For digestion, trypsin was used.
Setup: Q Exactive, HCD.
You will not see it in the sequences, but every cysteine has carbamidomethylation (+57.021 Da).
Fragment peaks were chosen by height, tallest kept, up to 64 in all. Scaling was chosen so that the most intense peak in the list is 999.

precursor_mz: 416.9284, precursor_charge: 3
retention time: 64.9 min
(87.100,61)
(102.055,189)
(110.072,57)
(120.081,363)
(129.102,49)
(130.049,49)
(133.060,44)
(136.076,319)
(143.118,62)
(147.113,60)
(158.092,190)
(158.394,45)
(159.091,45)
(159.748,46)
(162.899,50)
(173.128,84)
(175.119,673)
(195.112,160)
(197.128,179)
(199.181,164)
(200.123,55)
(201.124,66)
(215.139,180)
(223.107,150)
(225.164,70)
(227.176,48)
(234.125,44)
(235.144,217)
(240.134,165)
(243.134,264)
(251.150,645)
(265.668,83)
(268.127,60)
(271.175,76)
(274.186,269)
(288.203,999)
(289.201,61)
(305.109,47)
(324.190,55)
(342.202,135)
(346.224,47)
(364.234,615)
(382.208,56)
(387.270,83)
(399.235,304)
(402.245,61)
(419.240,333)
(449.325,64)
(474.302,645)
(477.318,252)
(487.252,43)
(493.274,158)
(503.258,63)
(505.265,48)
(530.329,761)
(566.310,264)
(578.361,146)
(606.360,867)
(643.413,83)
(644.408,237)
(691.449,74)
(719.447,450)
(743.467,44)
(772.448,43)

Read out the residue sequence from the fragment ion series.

For the precursor at m/z 416.9284 in charge state 3+, the neutral mass is 1247.763 Da.

Here is the y series, read from the C-terminus and starting from water plus a proton (19.018):
y1 175.119: +156.101 = R
y2 288.203: +113.084 = L/I
y4 530.329: +242.126 = a gap consistent with E + L/I, or K + N
y5 643.413: +113.084 = L/I
y6 772.448: +129.035 = E
End of the y ladder to MH+: 476.32 = an unresolved gap

The b ions, taken from the N-terminus, build up from a proton (1.007):
b2 251.150: +250.143 = a gap consistent with H + L/I
b3 364.234: +113.084 = L/I
b4 477.318: +113.084 = L/I
b5 606.360: +129.042 = E
b6 719.447: +113.087 = L/I

Result: [250.143 Da]LLEL[242.126 Da]LR, incomplete where a mass is shown. Leu and Ile weigh the same, so both are written L.

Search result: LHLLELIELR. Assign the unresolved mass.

250.143: LH, 250.143 by calculation
242.126: IE, 242.127 by calculation
Peptide mass: 1247.760 Da (calculated).

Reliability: 0.99
Peak assignments: 175.12 -> y1 | 288.20 -> y2 | 530.33 -> y4 | 265.67 -> y4^2+ | 643.41 -> y5 | 772.45 -> y6 | 251.15 -> b2 | 364.23 -> b3 | 477.32 -> b4 | 606.36 -> b5 | 719.45 -> b6 | 158.09 -> y1-NH3 | 271.18 -> y2-NH3 | 399.24 -> y3-H2O | 200.12 -> y3-H2O^2+ | 346.22 -> b3-H2O | 449.33 -> a4 | 578.36 -> a5 | 691.45 -> a6 | 199.18 -> internal LL-CO | 215.14 -> internal LE-CO | 227.18 -> internal LL | 243.13 -> internal LE | 493.27 -> internal HLLE | 102.06 -> E immonium | 110.07 -> H immonium